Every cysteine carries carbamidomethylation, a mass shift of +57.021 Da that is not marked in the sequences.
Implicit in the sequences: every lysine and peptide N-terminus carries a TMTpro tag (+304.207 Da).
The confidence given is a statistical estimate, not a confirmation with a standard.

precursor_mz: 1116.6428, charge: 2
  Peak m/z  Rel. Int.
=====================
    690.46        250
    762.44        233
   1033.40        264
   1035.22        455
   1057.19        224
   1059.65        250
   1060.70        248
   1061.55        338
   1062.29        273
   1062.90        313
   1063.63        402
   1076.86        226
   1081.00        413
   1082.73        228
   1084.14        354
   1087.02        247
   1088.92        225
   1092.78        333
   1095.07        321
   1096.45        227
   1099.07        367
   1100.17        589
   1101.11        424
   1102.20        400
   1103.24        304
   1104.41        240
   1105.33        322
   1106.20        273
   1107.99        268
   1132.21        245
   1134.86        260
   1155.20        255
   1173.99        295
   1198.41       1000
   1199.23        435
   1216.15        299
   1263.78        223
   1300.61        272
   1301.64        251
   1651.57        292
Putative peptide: IQALEAELQAVSHSK - 0.90
Mass error: -2.7 ppm; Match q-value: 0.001; Organism: Homo sapiens; Precursor neutral mass: 2231.271 Da; Order not fixed by the main ion series: I1-E7, L8-Q9, A10-V11, S12-K15
Peak annotations: 762.44 is y4, 1059.65 is b7, 1107.99 is precursor-H2O++, 1300.61 is b9, 1301.64 is b9 iso1

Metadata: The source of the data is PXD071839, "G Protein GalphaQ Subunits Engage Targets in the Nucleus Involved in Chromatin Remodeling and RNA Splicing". The sample was prepared from Homo sapiens. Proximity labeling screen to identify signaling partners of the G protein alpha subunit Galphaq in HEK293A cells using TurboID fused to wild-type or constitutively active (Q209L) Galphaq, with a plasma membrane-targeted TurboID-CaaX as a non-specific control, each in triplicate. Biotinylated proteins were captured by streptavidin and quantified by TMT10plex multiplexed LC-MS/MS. Sample conditions: strain: HEK293A; material: cells; extract: streptavidin pulldown of biotinylated proteins; multiplexed conditions: Galphaq(Q209L)-TurboID, Galphaq(wild type)-TurboID, TurboID-CaaX control. Protein digestion was performed with trypsin. How were the spectra acquired? On Orbitrap Fusion, using CID. MS2 resolution: low (0.5 m/z tolerance).